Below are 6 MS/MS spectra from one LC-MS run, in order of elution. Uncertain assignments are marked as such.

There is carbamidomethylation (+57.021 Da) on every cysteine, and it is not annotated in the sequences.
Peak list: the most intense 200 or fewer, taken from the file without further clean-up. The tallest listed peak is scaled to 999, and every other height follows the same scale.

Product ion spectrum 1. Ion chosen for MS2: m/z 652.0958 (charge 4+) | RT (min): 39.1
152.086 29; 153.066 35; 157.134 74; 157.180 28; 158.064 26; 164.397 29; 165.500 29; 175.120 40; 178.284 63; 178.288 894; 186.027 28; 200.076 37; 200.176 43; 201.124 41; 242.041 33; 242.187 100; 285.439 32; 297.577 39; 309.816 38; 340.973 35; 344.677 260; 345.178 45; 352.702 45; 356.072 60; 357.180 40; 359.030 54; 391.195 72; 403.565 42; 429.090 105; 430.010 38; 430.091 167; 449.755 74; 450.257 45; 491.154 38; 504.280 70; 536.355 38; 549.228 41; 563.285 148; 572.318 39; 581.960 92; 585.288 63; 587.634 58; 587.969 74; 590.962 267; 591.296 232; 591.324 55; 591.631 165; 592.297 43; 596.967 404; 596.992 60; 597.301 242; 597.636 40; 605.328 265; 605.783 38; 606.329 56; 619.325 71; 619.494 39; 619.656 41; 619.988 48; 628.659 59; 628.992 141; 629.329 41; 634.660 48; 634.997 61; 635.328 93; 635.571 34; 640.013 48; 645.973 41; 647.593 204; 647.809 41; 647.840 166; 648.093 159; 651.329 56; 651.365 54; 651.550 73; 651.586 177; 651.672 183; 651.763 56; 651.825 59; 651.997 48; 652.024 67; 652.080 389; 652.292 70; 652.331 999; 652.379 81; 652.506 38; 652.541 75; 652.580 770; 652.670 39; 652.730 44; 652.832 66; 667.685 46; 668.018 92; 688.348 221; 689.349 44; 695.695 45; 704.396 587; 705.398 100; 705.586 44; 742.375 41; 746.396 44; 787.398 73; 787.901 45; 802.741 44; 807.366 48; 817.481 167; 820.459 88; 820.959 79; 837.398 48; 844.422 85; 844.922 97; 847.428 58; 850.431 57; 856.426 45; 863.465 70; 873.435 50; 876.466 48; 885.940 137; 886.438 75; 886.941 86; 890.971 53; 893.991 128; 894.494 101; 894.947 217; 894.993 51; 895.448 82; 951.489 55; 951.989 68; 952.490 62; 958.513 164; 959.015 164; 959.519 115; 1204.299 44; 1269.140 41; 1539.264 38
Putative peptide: KQVSD[-18.0106]GVAHIHASFNNTIVTITDR
Certainty: 10%
Other possibilities: KQVS[-18.0106]DGVAHIHASFNNTIVTITDR (10%); KQVSDGVAHIHAS[-18.0106]FNNTIVTITDR (10%); something else (70%)
These differ only in where the modification sits.
Peak labels for the first candidate:
175.12 y(1)
352.70 y(6)(2+)
391.20 y(3)
504.28 y(4)
563.29 b(16)(3+)
596.97 b(17)(3+)
597.30 b(17)(3+) 13C
597.64 b(17)(3+) 13C2
605.33 y(5)
606.33 y(5) 13C
634.66 b(18)(3+)
635.00 b(18)(3+) 13C
635.33 b(18)(3+) 13C2
647.59 parent-H2O(4+)
647.84 parent-NH3(4+)
648.09 parent-NH3(4+) 13C
667.69 b(19)(3+)
668.02 b(19)(3+) 13C
704.40 y(6)
705.40 y(6) 13C
787.40 b(15)(2+)
787.90 b(15)(2+) 13C
817.48 y(7)
844.42 b(16)(2+)
844.92 b(16)(2+) 13C
885.94 b(17)-H2O(2+)
886.44 b(17)-H2O(2+) 13C
886.94 b(17)-H2O(2+) 13C2
894.95 b(17)(2+)
895.45 b(17)(2+) 13C
951.49 b(18)(2+)
951.99 b(18)(2+) 13C
952.49 b(18)(2+) 13C2

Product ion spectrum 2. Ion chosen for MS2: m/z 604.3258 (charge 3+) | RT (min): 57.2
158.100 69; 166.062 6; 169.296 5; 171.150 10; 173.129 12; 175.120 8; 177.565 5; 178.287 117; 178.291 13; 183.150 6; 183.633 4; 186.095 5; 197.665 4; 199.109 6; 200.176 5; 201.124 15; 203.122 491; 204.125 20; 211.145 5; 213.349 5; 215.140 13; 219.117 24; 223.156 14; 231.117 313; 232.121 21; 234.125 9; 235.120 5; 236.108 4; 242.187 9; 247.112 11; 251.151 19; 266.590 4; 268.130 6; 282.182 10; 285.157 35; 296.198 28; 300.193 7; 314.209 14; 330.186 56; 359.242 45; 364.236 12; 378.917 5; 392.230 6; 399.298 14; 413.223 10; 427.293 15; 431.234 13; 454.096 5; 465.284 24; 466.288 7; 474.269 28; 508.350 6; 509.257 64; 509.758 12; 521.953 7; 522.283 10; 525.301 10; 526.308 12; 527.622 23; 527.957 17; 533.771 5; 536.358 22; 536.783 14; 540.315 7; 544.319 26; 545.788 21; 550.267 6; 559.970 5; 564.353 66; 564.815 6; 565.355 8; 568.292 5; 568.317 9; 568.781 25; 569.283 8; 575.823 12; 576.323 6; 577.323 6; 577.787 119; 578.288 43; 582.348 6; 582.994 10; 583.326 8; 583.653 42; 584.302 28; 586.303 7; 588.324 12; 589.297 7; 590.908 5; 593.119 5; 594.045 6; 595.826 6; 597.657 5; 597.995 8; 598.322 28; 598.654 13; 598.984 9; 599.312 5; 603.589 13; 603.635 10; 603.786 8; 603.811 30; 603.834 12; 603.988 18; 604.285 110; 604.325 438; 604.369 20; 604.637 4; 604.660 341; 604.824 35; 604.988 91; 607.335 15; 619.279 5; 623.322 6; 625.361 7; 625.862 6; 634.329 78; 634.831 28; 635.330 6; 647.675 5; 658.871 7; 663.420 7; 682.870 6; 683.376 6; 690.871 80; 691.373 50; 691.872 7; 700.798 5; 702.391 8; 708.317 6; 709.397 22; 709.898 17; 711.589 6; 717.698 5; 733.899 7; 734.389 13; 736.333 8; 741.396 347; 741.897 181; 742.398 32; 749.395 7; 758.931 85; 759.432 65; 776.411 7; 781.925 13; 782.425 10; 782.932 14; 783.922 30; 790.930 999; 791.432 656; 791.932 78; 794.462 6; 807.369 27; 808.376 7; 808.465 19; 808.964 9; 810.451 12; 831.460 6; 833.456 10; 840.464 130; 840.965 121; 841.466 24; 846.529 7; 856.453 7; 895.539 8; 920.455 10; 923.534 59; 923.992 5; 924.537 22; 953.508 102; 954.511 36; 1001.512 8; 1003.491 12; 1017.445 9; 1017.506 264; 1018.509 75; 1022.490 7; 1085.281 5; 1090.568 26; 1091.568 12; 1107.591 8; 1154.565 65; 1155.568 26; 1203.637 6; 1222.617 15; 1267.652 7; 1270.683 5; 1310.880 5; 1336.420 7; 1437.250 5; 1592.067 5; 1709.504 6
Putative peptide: MVVTLIHPIAM[+15.9949]DDGLR[+14.0157]
Certainty: 75%
Other possibilities: MVVTLIHPIAM[+15.9949]DD[+14.0157]GLR (15%); something else (10%)
These differ only in where the modification sits.
Peak labels for the first candidate:
173.13 internal VT-CO
183.15 internal PI-CO
201.12 internal VT
203.12 a(2)
204.13 a(2) 13C
211.15 internal PI
215.14 internal TL
223.16 internal IH-CO
231.12 b(2)
232.12 b(2) 13C
235.12 internal HP
251.15 internal IH
282.18 internal PIA
296.20 internal VTL-H2O
300.19 internal VVT
314.21 internal VTL
330.19 b(3)
359.24 y(3)
364.24 internal LIH
413.22 b(4)-H2O
427.29 internal VTLI
431.23 b(4)
465.28 internal TLIH
466.29 internal TLIH 13C
474.27 y(4)
509.26 y(9)(2+)
509.76 y(9)(2+) 13C
526.31 b(5)-H2O
527.62 y(14)(3+)
527.96 y(14)(3+) 13C
544.32 b(5)
545.79 y(10)-CH4SO(2+)
568.78 y(10)-H2O(2+)
569.28 y(10)-H2O(2+) 13C
577.79 y(10)(2+)
578.29 y(10)(2+) 13C
582.99 parent-CH4SO(3+)
583.33 parent-CH4SO(3+) 13C
589.30 y(5)
598.32 parent-H2O(3+)
598.65 parent-H2O(3+) 13C
598.98 parent-H2O(3+) 13C2
604.33 parent(3+)
604.66 parent(3+) 13C
634.33 y(11)(2+)
634.83 y(11)(2+) 13C
635.33 y(11)(2+) 13C2
658.87 y(12)-CH4SO(2+)
690.87 y(12)(2+)
691.37 y(12)(2+) 13C
691.87 y(12)(2+) 13C2
709.40 y(13)-CH4SO(2+)
709.90 y(13)-CH4SO(2+) 13C
736.33 y(6)
741.40 y(13)(2+)
741.90 y(13)(2+) 13C
742.40 y(13)(2+) 13C2
758.93 y(14)-CH4SO(2+)
759.43 y(14)-CH4SO(2+) 13C
781.93 y(14)-H2O(2+)
782.43 y(14)-H2O(2+) 13C
782.93 y(14)-H2O(2+) 13C2
790.93 y(14)(2+)
791.43 y(14)(2+) 13C
791.93 y(14)(2+) 13C2
794.46 b(7)
807.37 y(7)
808.38 y(7) 13C
808.47 y(15)-CH4SO(2+)
808.96 y(15)-CH4SO(2+) 13C
831.46 y(15)-H2O(2+)
840.46 y(15)(2+)
840.97 y(15)(2+) 13C
841.47 y(15)(2+) 13C2
856.45 y(8)-CH4SO
920.46 y(8)
953.51 y(9)-CH4SO
954.51 y(9)-CH4SO 13C
1017.51 y(9)
1018.51 y(9) 13C
1090.57 y(10)-CH4SO
1091.57 y(10)-CH4SO 13C
1154.57 y(10)
1155.57 y(10) 13C
1267.65 y(11)

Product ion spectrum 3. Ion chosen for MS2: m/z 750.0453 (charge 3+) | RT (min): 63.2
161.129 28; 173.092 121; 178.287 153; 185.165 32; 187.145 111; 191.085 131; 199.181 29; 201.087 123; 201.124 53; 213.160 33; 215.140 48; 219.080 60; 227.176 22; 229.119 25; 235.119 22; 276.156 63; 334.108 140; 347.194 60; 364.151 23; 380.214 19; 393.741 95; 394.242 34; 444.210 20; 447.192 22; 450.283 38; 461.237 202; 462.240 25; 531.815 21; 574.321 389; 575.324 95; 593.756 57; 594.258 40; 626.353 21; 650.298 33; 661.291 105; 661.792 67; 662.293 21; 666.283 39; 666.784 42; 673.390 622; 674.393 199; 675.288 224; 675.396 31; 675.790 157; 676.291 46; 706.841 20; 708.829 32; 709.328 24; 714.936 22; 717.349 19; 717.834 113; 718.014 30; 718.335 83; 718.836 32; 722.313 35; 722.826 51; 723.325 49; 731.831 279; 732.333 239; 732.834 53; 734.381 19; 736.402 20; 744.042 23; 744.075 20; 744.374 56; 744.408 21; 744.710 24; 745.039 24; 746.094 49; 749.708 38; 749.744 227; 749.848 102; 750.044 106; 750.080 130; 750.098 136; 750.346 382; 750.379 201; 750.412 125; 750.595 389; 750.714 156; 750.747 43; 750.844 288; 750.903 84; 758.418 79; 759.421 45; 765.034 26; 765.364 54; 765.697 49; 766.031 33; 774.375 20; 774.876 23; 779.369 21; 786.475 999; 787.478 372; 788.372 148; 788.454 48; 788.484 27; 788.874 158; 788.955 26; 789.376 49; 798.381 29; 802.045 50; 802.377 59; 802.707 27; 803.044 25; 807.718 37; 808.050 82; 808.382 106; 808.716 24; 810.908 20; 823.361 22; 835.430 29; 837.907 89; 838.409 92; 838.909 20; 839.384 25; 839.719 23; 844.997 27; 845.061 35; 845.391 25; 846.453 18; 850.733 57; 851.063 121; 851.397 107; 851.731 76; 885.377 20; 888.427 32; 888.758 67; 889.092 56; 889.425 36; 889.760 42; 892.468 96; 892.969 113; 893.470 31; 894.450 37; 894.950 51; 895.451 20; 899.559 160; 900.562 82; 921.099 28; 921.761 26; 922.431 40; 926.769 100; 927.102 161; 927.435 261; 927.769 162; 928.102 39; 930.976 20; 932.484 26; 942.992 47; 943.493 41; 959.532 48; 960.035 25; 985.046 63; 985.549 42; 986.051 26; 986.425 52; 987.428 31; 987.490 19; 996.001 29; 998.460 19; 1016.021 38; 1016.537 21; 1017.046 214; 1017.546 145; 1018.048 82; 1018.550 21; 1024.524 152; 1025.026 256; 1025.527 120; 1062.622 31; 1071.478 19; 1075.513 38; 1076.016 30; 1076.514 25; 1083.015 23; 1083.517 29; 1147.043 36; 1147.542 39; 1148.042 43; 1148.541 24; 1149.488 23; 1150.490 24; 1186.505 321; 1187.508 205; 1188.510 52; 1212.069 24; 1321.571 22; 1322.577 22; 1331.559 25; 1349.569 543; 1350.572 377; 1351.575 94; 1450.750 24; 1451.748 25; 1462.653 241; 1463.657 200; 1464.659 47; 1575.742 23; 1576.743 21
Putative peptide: not identified

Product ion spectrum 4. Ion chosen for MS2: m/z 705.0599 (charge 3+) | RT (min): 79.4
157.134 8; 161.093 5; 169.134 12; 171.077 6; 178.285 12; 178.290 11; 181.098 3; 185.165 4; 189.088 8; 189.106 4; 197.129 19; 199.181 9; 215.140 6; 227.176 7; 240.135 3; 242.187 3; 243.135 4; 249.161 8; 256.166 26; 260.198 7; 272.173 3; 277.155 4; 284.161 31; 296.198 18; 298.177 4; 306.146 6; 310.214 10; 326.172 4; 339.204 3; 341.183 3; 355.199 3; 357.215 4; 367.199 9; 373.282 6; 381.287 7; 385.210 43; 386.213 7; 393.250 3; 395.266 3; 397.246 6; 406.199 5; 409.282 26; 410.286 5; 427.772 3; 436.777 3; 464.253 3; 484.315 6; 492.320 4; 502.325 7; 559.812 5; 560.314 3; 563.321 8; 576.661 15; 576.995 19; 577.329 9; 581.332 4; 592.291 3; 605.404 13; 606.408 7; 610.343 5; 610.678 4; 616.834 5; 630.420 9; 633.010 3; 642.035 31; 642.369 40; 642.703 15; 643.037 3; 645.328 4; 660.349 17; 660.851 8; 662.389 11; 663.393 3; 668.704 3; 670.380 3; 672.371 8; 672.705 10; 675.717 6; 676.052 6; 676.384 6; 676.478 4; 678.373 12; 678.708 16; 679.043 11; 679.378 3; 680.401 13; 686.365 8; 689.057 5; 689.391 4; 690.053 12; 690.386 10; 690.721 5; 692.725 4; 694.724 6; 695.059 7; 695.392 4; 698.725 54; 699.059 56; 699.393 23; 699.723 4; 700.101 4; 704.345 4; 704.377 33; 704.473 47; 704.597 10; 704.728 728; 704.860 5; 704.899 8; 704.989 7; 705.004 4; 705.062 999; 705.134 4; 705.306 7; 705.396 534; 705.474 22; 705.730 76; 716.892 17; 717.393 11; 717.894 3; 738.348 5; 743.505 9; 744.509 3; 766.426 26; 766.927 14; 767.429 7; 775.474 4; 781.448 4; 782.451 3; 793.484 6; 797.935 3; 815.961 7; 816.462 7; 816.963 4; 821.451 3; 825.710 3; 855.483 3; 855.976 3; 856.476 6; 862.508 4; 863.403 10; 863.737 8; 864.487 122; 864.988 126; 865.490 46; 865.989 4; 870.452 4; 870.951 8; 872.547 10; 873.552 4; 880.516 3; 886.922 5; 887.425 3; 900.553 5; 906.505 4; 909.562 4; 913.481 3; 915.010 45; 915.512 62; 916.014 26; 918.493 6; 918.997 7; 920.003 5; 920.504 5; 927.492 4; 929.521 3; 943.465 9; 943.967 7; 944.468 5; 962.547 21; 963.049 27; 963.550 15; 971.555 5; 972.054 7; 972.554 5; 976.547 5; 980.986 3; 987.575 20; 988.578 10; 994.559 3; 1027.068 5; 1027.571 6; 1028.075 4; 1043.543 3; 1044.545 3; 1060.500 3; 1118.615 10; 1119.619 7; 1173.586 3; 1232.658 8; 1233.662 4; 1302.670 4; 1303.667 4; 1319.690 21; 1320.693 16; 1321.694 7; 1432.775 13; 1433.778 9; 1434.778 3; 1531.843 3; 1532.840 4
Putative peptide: unknown

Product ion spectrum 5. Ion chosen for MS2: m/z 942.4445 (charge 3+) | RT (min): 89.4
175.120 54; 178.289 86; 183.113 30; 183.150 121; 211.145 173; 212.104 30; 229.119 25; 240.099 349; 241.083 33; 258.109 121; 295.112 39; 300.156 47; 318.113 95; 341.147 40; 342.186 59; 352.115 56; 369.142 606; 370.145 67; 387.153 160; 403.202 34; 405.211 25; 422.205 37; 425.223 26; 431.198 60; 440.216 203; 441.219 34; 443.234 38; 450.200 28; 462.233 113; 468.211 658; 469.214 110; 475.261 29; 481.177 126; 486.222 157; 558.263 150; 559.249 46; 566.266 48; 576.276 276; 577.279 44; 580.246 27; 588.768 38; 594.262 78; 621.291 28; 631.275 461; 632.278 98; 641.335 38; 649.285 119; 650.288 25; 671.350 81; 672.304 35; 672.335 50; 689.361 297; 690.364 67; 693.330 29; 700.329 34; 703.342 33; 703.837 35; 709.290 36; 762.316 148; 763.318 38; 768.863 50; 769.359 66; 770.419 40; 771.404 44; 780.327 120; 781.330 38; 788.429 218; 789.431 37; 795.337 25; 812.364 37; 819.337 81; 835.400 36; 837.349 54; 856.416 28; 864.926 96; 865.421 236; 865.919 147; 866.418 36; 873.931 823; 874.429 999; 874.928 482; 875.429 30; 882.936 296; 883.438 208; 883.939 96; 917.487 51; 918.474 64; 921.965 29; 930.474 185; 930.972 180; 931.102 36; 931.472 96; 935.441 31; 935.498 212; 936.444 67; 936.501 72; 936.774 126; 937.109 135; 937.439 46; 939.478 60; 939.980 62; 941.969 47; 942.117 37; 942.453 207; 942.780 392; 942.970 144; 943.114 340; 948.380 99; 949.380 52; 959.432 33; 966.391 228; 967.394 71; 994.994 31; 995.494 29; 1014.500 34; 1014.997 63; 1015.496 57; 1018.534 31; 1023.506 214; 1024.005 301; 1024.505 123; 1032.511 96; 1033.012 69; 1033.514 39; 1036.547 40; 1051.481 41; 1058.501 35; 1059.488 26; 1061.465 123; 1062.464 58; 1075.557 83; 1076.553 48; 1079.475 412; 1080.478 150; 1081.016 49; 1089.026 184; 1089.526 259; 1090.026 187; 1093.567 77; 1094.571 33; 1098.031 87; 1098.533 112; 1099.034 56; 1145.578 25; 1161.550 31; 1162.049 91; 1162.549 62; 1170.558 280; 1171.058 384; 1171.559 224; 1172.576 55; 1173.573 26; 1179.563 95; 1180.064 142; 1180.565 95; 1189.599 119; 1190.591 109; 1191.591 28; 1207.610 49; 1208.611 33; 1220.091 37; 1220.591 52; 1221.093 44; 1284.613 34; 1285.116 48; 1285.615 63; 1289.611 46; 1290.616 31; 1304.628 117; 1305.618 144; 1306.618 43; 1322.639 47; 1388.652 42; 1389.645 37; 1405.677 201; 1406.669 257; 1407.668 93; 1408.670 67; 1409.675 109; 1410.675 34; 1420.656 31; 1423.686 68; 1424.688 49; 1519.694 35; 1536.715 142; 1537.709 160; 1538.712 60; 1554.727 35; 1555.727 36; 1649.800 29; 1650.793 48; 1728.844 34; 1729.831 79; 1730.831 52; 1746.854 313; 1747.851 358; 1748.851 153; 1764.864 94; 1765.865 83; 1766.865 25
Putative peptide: unassigned

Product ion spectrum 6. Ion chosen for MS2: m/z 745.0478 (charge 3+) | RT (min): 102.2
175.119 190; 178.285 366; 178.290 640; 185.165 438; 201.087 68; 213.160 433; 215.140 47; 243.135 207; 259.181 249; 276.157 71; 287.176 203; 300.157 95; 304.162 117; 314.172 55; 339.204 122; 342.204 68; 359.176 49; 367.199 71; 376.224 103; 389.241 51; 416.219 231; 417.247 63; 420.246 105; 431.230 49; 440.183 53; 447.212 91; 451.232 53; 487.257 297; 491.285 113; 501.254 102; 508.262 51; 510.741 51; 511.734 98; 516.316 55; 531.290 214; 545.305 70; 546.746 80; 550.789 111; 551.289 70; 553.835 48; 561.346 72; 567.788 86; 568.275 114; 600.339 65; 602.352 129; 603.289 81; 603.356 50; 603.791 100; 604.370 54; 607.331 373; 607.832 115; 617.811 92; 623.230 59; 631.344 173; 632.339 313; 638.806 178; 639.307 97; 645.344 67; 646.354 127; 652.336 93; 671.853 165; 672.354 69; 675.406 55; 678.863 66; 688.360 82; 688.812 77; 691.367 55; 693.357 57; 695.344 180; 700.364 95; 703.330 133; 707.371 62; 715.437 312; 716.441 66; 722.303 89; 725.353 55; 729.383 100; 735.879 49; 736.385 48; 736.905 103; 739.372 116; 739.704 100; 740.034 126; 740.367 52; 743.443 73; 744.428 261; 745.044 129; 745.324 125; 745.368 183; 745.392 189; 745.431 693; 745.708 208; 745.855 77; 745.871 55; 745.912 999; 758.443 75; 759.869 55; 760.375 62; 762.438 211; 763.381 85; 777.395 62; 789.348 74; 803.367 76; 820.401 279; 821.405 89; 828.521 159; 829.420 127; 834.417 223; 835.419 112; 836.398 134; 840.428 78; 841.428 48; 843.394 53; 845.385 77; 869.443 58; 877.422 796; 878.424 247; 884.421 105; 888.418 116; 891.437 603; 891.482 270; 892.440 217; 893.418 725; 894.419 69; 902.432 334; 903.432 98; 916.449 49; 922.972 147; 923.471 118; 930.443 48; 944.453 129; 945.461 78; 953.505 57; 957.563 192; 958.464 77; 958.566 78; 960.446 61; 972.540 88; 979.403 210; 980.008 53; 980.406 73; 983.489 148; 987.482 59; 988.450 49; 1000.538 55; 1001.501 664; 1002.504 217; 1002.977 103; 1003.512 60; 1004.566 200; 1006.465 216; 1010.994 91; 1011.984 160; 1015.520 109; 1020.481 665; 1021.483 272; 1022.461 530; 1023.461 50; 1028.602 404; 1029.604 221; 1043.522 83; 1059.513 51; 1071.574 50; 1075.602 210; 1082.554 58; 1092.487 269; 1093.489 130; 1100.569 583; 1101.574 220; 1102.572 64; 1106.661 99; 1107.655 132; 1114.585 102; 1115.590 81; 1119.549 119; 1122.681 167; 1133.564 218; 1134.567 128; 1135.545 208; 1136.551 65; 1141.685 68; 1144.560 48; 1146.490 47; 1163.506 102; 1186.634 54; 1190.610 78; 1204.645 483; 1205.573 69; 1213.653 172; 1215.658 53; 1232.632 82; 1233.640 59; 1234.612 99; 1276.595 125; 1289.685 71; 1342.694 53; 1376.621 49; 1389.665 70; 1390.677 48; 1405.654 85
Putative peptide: VLYFESYVVIE[+14.0157]GGMTNLER
Certainty: 85%
Other possibilities: something else (15%)
Share of listed intensity explained: 27%; Residues whose order the peaks leave open: V1-L2, F4-E5
Peak labels:
175.12 y(1)
185.17 a(2)
213.16 b(2)
304.16 y(2)
314.17 internal IE[+14.0157]G
376.22 b(3)
417.25 y(3)
440.18 internal YFE
510.74 y(9)(2+)
531.29 y(4)
632.34 y(5)
652.34 b(5)
739.37 b(6)
745.04 parent(3+)
763.38 y(6)
803.37 y(7)-NH3
820.40 y(7)
821.41 y(7) 13C
877.42 y(8)
878.42 y(8) 13C
884.42 b(7)-H2O
902.43 b(7)
903.43 b(7) 13C
983.49 b(8)-H2O
1001.50 b(8)
1002.50 b(8) 13C
1003.51 b(8) 13C2
1010.99 y(17)(2+)
1020.48 y(9)
1021.48 y(9) 13C
1082.55 b(9)-H2O
1100.57 b(9)
1101.57 b(9) 13C
1102.57 b(9) 13C2
1133.56 y(10)
1134.57 y(10) 13C
1213.65 b(10)
1232.63 y(11)
1233.64 y(11) 13C

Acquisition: The sample was taken from Escherichia coli. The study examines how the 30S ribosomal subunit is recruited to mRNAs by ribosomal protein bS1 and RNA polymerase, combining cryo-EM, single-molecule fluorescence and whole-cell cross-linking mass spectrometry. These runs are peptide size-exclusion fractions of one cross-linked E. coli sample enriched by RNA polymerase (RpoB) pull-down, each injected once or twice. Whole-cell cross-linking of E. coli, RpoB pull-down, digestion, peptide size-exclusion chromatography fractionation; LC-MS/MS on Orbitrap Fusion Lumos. Sample details: fraction: peptide SEC fraction 8. Digestion was done with trypsin. The measurements used Orbitrap Fusion Lumos as the mass spectrometer and HCD for fragmentation.